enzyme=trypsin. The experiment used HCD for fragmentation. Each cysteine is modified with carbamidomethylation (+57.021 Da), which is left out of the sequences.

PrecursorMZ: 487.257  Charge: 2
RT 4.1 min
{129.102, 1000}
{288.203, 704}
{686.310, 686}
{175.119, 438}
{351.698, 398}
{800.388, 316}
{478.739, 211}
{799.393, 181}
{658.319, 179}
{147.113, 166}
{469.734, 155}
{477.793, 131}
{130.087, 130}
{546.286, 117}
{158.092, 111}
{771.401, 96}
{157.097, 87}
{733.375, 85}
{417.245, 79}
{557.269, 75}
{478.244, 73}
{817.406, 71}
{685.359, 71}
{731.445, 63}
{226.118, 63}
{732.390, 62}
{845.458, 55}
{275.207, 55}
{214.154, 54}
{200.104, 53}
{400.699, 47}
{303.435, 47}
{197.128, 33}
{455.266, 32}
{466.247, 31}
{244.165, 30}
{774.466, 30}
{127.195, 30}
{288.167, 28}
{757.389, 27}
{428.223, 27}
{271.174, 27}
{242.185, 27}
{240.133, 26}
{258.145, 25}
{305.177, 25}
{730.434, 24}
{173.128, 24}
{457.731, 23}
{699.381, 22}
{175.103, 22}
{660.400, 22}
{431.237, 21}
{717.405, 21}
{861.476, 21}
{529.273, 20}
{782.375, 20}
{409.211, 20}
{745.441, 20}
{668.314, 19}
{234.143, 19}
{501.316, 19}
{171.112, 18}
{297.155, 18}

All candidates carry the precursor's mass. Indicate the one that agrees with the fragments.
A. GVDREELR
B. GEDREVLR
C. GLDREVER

(A)
Matches (b and y ions) = 11 for A, 4 for B and 3 for C.

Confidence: 0.99
Peak assignments: a2 (129.10), y2 (288.20), b6 (686.31), y1 (175.12), y5^2 (351.70), y6-17 (800.39), precursor-17^2 (478.74), b7 (799.39), a6 (658.32), y4 (546.29), y1-17 (158.09), a7 (771.40), b2 (157.10), y3 (417.25), b5 (557.27), y5-17 (685.36), y6-17^2 (400.70), b4 (428.22), y2-17 (271.17), a5 (529.27), y6^2 (409.21)